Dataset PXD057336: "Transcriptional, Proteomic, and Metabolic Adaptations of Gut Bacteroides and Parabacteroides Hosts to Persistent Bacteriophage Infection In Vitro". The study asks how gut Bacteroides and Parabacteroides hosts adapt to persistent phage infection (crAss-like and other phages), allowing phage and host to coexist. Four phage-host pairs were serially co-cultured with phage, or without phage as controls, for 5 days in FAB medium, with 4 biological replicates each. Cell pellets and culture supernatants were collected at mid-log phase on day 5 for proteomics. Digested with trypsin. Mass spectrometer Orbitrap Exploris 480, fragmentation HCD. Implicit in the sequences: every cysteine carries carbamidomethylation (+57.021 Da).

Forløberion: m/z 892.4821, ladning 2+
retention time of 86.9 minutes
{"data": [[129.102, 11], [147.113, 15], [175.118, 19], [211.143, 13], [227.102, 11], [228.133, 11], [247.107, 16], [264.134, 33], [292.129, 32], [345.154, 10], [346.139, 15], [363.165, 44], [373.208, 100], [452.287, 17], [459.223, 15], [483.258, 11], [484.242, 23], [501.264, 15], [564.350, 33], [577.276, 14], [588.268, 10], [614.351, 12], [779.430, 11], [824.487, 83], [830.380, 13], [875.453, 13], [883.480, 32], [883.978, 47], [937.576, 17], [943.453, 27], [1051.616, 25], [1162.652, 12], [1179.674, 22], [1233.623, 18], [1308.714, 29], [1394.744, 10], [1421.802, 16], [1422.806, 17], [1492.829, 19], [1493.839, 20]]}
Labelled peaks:
129.102	y1-H2O
147.113	y1
211.143	internal LP
227.102	internal PE
228.133	internal NL
264.134	a2
292.129	b2
345.154	b3-H2O
346.139	b3-NH3
363.165	b3
373.208	y3
452.287	internal PLLQ
459.223	b4-NH3
483.258	y4-H2O
484.242	y4-NH3
501.264	y4
588.268	b5-NH3
614.351	y5
824.487	y7
883.480	p-H2O 2+
883.978	p-NH3 2+
937.576	y8
943.453	b8-NH3
1051.616	y9
1162.652	y10-NH3
1179.674	y10
1308.714	y11
1421.802	y12
1422.806	y12 M+1
1492.829	y13
1493.839	y13 M+1
Peptide: QYALEQNLPLLQPEK
ID confidence: 99%
Theoretical neutral mass: 1782.9516 Da; Mass error: -1.1 ppm; Bond coverage: 11 of 14; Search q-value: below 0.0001; Observed mass: 1782.950 Da